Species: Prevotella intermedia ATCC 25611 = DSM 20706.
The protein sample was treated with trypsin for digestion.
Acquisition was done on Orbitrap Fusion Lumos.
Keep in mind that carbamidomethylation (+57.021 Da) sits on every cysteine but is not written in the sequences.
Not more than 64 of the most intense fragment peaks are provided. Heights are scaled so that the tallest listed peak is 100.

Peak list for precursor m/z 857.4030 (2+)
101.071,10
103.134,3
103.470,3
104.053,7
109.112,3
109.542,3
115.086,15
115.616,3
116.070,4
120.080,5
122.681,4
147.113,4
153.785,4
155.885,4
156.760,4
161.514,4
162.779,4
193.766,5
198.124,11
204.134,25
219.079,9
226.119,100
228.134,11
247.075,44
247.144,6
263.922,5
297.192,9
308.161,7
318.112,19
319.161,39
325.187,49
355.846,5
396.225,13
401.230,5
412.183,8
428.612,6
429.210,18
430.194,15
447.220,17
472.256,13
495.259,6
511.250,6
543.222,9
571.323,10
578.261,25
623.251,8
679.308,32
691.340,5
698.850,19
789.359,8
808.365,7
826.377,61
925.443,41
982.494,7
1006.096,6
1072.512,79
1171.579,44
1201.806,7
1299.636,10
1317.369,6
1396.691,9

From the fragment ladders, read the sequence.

A neutral mass of 1712.791 Da follows from the precursor at m/z 857.4030 with charge 2+.

y ions, from the C-terminus, starting at water plus a proton (19.018):
y1 147.113: +128.095 = K
y2 204.134: +57.021 = G
y3 319.161: +115.027 = a gap consistent with D
y4 447.220: +128.059 = Q
y5 578.261: +131.041 = M
y6 679.308: +101.047 = T
y7 826.377: +147.069 = F
y8 925.443: +99.066 = V
y9 1072.512: +147.069 = F
y10 1171.579: +99.067 = V
y11 1299.636: +128.057 = Q
y12 1396.691: +97.055 = P
The whole peptide (MH+) lies 317.11 above the last y ion, matching a gap (could be M + W, in either order)

Starting from a proton (1.007), the b series reads from the N-terminus:
b2 247.075: +246.068 = a gap (could be D + M, in either order)
b3 318.112: +71.037 = A
b5 543.222: +225.110 = a gap (could be P + Q, in either order)
b7 789.359: +246.137 = a gap (could be F + V, in either order)

Reading, N- to C-terminus: [246.068 Da]APQVFVFTMQ[115.027 Da]GK (unresolved stretches are given as masses).

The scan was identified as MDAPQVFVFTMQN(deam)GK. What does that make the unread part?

- MD: calculated 246.067, observed 246.068
- N(deam): calculated 115.027, observed 115.027
Total: 1712.790 Da calculated, 1712.791 Da from the precursor.

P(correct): 0.99
Peak identities:
ion	m/z
y1	147.11
y2	204.13
y3	319.16
y4	447.22
y5	578.26
y6	679.31
y7	826.38
y8	925.44
y9	1072.51
y10	1171.58
y11	1299.64
y12	1396.69
y12²⁺	698.85
b2	247.08
b3	318.11
b5	543.22
b7	789.36
y4-H2O	429.21
y4-NH3	430.19
y7-H2O	808.37
a2	219.08
int. PQ-CO	198.12
int. PQ	226.12
int. QV	228.13
int. VF	247.14
int. PQV	325.19
int. APQV	396.23
int. DAPQ	412.18
int. PQVF	472.26
int. FVFT	495.26
int. PQVFV	571.32
imm. Q	101.07
imm. M	104.05
imm. F	120.08